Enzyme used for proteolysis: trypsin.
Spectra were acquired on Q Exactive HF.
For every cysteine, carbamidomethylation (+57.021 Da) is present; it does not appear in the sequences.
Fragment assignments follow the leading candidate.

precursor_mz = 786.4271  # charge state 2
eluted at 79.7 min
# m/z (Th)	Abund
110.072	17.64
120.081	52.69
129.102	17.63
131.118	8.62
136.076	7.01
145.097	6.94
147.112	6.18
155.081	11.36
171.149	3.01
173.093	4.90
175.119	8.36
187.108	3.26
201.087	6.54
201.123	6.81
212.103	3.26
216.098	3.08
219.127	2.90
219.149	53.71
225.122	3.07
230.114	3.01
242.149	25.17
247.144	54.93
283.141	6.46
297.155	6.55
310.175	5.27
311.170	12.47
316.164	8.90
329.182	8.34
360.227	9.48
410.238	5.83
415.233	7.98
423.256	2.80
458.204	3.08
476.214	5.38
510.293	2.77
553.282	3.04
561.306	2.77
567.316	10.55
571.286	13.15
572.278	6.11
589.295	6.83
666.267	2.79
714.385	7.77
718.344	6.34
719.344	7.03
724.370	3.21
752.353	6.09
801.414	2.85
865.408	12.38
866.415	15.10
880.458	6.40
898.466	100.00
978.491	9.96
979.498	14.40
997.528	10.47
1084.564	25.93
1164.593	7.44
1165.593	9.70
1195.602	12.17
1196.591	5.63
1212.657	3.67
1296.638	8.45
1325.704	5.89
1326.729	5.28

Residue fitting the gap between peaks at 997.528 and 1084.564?
The peaks are 87.036 apart, matching serine (S) with residue mass 87.032.

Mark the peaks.
120.081 (F immonium); 129.102 (y1-H2O); 136.076 (Y immonium); 147.112 (y1); 187.108 (SV internal); 201.123 (SL internal); 216.098 (QS internal); 219.149 (a2); 242.149 (LQ internal); 247.144 (b2); 310.175 (y2); 311.170 (LQS-H2O internal); 329.182 (LQS internal); 360.227 (b3); 423.256 (y3); 476.214 (PSFGS internal); 510.293 (y4); 567.316 (y5); 589.295 (PSFGSL internal); 714.385 (y6); 801.414 (y7); 880.458 (y8-H2O); 898.466 (y8); 997.528 (y9); 1084.564 (y10); 1195.602 (y11-NH3); 1325.704 (y12)

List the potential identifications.
FVLQSVPSFGSLYK, firm, 99%

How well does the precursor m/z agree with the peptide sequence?
Calculation gives m/z 786.4270, hence an error of +0.1 ppm.

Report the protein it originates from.
Calx-beta domain-containing protein (DPMN_106530, A0A9D4K552), residues 789 to 802.